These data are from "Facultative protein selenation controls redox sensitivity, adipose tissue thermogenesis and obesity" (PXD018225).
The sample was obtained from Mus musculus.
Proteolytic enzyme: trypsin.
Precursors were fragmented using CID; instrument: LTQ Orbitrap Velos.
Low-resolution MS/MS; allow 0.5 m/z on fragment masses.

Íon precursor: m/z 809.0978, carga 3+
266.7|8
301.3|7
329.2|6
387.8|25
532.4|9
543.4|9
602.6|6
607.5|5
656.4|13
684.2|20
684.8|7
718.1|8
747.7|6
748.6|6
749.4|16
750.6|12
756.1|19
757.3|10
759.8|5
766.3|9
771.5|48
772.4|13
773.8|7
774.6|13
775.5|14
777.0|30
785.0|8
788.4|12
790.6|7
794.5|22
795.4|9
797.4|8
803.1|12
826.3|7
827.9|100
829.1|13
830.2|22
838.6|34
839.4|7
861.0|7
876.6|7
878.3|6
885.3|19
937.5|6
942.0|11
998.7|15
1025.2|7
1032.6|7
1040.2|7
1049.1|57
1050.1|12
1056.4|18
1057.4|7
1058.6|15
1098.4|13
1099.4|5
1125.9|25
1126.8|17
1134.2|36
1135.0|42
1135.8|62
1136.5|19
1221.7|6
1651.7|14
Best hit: [+229.1629]-VTLLDGTEYSC[+125.0477]DLEK[+229.1629]R [99%]
Mods: a TMT 6/10/11-plex tag on the N-terminus, N-ethylmaleimide on C11 and a TMT 6/10/11-plex tag on K15
Theoretical neutral mass: 2424.2612 Da
Mass error: +4.3 ppm
Bonds covered: 10 of 15
Source protein: Band 4.1-like protein 2 (Epb41l2, O70318)
Position in protein: 215-230
Species: Mus musculus
Precursor neutral mass: 2424.272 Da
Residues whose order the peaks leave open: G6-E8, S10-D12, L13-E14
Ions assigned: y2 (532.4); y2^2 (266.7); y4 (774.6); y4^2 (387.8); y8^2 (684.2); y11^2 (827.9); y12^2 (885.3); y13^2 (942.0); y14^2 (998.7); y15^2 (1049.1); b1 (329.2); b3 (543.4); b4 (656.4); b5 (771.5); b8 (1058.6); b9 (1221.7); b12 (1651.7); b12^2 (826.3); b15^2 (1125.9); y15-18^2 (1040.2); b11-18^2 (759.8); a1 (301.3); precursor-18^3 (803.1); b5 isotope (772.4)